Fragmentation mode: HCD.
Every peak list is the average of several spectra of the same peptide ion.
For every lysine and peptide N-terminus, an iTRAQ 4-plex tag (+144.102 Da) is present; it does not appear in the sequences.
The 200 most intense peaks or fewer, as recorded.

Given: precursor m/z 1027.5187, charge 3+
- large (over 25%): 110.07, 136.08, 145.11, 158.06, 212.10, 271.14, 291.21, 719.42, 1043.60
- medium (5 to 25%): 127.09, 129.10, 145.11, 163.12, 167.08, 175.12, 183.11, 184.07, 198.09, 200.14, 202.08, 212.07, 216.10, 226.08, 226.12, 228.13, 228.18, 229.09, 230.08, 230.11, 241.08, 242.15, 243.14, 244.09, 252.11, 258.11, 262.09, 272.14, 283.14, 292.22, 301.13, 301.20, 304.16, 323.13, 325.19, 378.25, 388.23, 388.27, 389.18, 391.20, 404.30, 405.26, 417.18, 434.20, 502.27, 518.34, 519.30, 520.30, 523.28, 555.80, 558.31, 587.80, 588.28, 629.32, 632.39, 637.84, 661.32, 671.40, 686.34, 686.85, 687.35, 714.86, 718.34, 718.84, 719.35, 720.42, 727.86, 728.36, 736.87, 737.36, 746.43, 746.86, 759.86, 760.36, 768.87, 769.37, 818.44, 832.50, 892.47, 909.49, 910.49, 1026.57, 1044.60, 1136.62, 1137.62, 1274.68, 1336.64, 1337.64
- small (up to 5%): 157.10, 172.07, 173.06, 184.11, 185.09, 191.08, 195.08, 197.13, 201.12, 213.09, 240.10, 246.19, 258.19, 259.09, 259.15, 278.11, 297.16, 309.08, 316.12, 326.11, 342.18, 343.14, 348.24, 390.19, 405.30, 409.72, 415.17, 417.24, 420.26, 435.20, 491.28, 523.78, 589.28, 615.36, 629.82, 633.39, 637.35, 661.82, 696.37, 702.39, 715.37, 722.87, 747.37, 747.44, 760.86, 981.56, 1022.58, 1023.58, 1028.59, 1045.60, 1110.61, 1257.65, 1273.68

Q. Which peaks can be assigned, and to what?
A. 291.21 -> y1, 404.30 -> y2, 518.34 -> y3, 632.39 -> y4, 719.42 -> y5, 832.50 -> y6, 1043.60 -> y8, 558.31 -> b3, 671.40 -> b4, 818.44 -> b5, 409.72 -> b5 2+, 523.28 -> b7 2+, 587.80 -> b8 2+, 661.32 -> b9 2+, 718.34 -> b10 2+, 768.87 -> b11 2+, 615.36 -> y4-NH3, 702.39 -> y5-NH3, 981.56 -> b7-CH4SO, 1110.61 -> b8-CH4SO, 1257.65 -> b9-CH4SO, 759.86 -> b11-H2O 2+, 316.12 -> internal-SNN, 325.19 -> internal-PNI, 342.18 -> internal-NNL, 145.11 -> intact tag, 292.22 -> y1 isotope, 405.30 -> y2 isotope, 523.78 -> b7 2+ isotope, 633.39 -> y4 isotope, 661.82 -> b9 2+ isotope, 718.84 -> b10 2+ isotope, 719.35 -> b10 2+ 2nd isotope, 720.42 -> y5 isotope, 760.36 -> b11-H2O 2+ isotope, 760.86 -> b11-H2O 2+ 2nd isotope, 769.37 -> b11 2+ isotope, 1044.60 -> y8 isotope, 1045.60 -> y8 2nd isotope

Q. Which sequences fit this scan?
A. RQELM[+15.9949]LNEM[+15.9949]NTMLQEPNISNNLK (0.98)

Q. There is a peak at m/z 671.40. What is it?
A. The ion observed at m/z 671.40 is b4. It represents the first 4 residues (RQEL), charge 1+.